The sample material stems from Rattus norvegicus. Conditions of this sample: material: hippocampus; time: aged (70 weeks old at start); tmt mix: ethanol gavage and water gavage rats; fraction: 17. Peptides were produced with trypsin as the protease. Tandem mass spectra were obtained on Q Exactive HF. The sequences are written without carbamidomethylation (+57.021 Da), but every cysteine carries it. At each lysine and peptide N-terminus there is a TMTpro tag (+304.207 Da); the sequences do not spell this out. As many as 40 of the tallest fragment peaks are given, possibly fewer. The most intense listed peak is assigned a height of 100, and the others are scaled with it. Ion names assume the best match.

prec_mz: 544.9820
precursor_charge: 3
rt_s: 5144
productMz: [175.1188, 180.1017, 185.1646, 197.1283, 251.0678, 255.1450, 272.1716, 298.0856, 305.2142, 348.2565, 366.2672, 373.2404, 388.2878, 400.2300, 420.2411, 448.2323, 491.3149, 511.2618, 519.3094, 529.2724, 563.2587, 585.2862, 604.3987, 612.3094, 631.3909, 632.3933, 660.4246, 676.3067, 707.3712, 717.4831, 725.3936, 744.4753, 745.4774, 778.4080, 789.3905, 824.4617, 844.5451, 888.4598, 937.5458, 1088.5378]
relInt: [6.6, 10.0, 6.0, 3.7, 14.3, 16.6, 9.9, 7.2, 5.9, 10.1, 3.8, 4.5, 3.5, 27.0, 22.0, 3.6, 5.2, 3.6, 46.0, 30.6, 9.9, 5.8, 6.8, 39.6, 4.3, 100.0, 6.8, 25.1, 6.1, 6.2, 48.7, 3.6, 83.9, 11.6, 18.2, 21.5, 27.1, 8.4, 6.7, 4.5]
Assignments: 175.1188 = y1+ | 255.1450 = y2-NH3+ | 272.1716 = y2+ | 305.2142 = tag ion | 400.2300 = y4+ | 420.2411 = b1+ | 491.3149 = a2+ | 511.2618 = y5-H2O+ | 519.3094 = b2+ | 529.2724 = y5+ | 604.3987 = a3+ | 612.3094 = y6-CH4SO+ | 632.3933 = b3+ | 676.3067 = y6+ | 717.4831 = a4+ | 725.3936 = y7-CH4SO+ | 745.4774 = b4+ | 789.3905 = y7+ | 824.4617 = y8-CH4SO+ | 844.5451 = b5+ | 888.4598 = y8+ | 937.5458 = y9-CH4SO+
Best match: DVLLVLM[Oxidation]EGAPR
Estimated confidence: very strong
Molecular formula: C66[13C]7H126N16[15N]2O21S
Calculated monoisotopic mass: 1631.9241 Da
Explained intensity: 83%
Bonds covered: 10 of 11
From protein: Probable proton-coupled zinc antiporter SLC30A3 (Slc30a3, Q6QIX3)